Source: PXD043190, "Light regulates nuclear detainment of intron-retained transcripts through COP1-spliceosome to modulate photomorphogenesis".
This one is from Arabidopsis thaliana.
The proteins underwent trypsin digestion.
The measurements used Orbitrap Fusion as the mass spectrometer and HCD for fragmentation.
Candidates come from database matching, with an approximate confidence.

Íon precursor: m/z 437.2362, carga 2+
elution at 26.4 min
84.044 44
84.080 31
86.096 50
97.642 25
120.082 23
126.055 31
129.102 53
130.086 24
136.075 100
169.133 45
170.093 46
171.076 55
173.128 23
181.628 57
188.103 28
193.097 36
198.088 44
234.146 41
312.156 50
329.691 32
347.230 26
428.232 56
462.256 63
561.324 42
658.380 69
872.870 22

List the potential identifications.
QSPVDLSK
Match probability: 99%
Alternative assignments: nothing close

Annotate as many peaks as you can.
mz,ion
84.044,immonium Q-NH3
84.080,immonium K-NH3
86.096,immonium L/I
129.102,y1-H2O+
130.086,y1-NH3+
188.103,a2+
198.088,b2-H2O+
234.146,y2+
312.156,internal PVD
329.691,y6++
347.230,y3+
428.232,precursor-H2O++
462.256,y4+
561.324,y5+
658.380,y6+